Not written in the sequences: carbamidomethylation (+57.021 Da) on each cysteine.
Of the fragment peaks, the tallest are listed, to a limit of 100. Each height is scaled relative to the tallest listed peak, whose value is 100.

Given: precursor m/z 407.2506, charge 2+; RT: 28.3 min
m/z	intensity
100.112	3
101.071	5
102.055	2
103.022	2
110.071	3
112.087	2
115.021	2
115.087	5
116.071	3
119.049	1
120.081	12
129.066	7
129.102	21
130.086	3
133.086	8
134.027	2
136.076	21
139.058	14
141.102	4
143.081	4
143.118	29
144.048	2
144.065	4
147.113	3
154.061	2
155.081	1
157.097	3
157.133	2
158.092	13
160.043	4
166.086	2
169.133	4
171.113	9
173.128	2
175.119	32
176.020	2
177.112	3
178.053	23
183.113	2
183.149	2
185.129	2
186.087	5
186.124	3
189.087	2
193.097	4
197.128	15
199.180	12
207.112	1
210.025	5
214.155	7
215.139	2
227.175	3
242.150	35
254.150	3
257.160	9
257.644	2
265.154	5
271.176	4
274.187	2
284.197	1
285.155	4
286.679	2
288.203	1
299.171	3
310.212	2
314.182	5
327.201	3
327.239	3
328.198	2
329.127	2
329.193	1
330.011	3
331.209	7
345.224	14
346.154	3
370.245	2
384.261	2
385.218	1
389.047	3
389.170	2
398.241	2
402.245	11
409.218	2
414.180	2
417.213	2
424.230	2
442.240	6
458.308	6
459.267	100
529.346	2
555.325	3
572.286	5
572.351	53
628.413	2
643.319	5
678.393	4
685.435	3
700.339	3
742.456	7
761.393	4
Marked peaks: 175.119 y1; 274.187 y2; 331.209 y3; 402.245 y4; 459.267 y5; 572.351 y6; 286.679 y6^2; 685.435 y7; 742.456 y8; 129.066 b2; 242.150 b3; 158.092 y1-17; 257.160 y2-17; 314.182 y3-17; 385.218 y4-17; 442.240 y5-17; 555.325 y6-17; 101.071 a2; 214.155 a3; 398.241 parent-18^2; 129.102 int. GV-28; 143.118 int. GL-28; 157.097 int. GV; 171.113 int. GL; 186.087 int. GAG; 199.180 int. LL-28; 227.175 int. LL; 284.197 int. GLL; 285.155 int. GAGV; 299.171 int. LGAG; 112.087 immonium R-17
Proposed peptide: AGLLGAGVR
Chance of being right: 0.99
Mods: none; Formula: C35H64N12O10; Error: -0.2 ppm; Intensity explained: 59%; Backbone bonds with an ion: 8 of 8; Residues the ladder does not order: none

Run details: In terms of species, the sample is from Macrostomum lignano. Enzyme used for proteolysis: trypsin. The fragmentation method was HCD, and the measurements were made on Q Exactive.